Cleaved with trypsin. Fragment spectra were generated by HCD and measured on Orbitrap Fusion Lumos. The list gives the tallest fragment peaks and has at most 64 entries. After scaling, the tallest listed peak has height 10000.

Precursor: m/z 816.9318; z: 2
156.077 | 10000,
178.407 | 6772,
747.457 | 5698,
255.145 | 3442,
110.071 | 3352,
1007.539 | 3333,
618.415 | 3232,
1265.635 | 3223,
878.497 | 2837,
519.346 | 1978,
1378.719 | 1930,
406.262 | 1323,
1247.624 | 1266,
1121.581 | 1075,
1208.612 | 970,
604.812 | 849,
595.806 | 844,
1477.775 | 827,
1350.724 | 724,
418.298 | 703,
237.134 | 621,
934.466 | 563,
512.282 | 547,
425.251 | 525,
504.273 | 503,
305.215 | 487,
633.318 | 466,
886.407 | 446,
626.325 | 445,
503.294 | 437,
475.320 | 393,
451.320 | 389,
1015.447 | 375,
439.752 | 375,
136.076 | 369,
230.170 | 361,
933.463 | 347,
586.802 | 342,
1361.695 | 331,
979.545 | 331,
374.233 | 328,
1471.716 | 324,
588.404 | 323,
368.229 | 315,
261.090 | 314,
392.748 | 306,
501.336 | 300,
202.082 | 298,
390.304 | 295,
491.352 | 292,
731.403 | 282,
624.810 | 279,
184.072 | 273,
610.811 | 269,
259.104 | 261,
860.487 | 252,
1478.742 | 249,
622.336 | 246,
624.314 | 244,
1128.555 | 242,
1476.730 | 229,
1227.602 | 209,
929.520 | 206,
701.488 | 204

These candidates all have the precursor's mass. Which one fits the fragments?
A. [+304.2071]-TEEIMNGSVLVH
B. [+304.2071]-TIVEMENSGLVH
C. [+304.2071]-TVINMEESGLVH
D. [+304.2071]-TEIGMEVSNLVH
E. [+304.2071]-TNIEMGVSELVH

Answer: B

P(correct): 0.99
Peak identities: y1+ = 156.077 | y2+ = 255.145 | y3+ = 368.229 | y4+ = 425.251 | y5+ = 512.282 | y6+ = 626.325 | y8+ = 886.407 | y9+ = 1015.447 | y11+ = 1227.602 | b1+ = 406.262 | b2+ = 519.346 | b3+ = 618.415 | b4+ = 747.457 | b5+ = 878.497 | b6+ = 1007.539 | b7+ = 1121.581 | b8+ = 1208.612 | b9+ = 1265.635 | b10+ = 1378.719 | b11+ = 1477.775 | y2-H2O+ = 237.134 | b2-H2O+ = 501.336 | b5-H2O+ = 860.487 | b9-H2O+ = 1247.624 | b10-NH3+ = 1361.695 | a2+ = 491.352 | a6+ = 979.545 | a10+ = 1350.724 | NS-H2O internal = 184.072 | NS internal = 202.082 | NSG internal = 259.104 | EM internal = 261.090 | Imm-H = 110.071 | tag ion = 305.215